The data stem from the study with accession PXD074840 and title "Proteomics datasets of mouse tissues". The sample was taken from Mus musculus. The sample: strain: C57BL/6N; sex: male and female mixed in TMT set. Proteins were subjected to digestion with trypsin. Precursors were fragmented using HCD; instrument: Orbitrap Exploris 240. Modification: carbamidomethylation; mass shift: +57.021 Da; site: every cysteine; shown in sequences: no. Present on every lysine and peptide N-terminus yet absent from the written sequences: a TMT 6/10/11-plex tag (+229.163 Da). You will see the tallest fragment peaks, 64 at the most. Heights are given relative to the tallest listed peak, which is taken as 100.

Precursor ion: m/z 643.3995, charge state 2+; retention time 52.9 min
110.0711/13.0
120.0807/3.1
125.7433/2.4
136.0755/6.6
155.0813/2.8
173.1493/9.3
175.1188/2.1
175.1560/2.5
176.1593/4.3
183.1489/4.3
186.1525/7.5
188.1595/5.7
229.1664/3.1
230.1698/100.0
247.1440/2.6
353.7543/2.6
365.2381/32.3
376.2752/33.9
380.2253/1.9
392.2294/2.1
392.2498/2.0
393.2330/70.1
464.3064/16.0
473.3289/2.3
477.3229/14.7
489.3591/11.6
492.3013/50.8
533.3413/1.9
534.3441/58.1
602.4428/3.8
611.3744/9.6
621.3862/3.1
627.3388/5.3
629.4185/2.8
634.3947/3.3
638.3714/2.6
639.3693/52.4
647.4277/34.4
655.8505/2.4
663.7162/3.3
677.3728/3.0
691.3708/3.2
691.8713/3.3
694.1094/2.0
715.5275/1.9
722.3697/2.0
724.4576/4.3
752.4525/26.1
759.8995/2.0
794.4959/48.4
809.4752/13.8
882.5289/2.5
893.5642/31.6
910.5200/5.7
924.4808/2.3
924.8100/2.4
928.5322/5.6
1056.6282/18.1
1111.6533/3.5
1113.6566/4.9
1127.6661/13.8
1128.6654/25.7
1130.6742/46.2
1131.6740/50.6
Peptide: YVFLGTK
Reliability: 0.99
Chemical formula: C57[13C]8H102N10[15N]2O14 | Precursor mass error: -0.2 ppm | Matched intensity: 68% | Backbone bonds with an ion: 6 of 6 | Source protein: Meprin A subunit alpha (Mep1a, P28825) | Protein's organism: Mus musculus | Observed mass: 1284.784 Da
Peak identities:
110.0711/13.0 "?"
120.0807/3.1 "Imm-F"
125.7433/2.4 "?"
136.0755/6.6 "Imm-Y"
155.0813/2.8 "?"
173.1493/9.3 "?"
175.1188/2.1 "?"
175.1560/2.5 "?"
176.1593/4.3 "?"
183.1489/4.3 "?"
186.1525/7.5 "?"
188.1595/5.7 "?"
229.1664/3.1 "?"
230.1698/100.0 "tag ion"
247.1440/2.6 "internal-VF"
353.7543/2.6 "?"
365.2381/32.3 "a1+"
376.2752/33.9 "y1+"
380.2253/1.9 "?"
392.2294/2.1 "?"
392.2498/2.0 "?"
393.2330/70.1 "b1+"
464.3064/16.0 "a2+"
473.3289/2.3 "?"
477.3229/14.7 "y2+"
489.3591/11.6 "?"
492.3013/50.8 "b2+"
533.3413/1.9 "?"
534.3441/58.1 "y3+"
602.4428/3.8 "?"
611.3744/9.6 "a3+"
621.3862/3.1 "?"
627.3388/5.3 "?"
629.4185/2.8 "y4-H2O+"
634.3947/3.3 "prec-H2O++"
638.3714/2.6 "?"
639.3693/52.4 "b3+"
647.4277/34.4 "y4+"
655.8505/2.4 "?"
663.7162/3.3 "?"
677.3728/3.0 "?"
691.3708/3.2 "?"
691.8713/3.3 "?"
694.1094/2.0 "?"
715.5275/1.9 "?"
722.3697/2.0 "?"
724.4576/4.3 "a4+"
752.4525/26.1 "b4+"
759.8995/2.0 "?"
794.4959/48.4 "y5+"
809.4752/13.8 "b5+"
882.5289/2.5 "a6+"
893.5642/31.6 "y6+"
910.5200/5.7 "b6+"
924.4808/2.3 "?"
924.8100/2.4 "?"
928.5322/5.6 "?"
1056.6282/18.1 "?"
1111.6533/3.5 "?"
1113.6566/4.9 "?"
1127.6661/13.8 "?"
1128.6654/25.7 "?"
1130.6742/46.2 "?"
1131.6740/50.6 "?"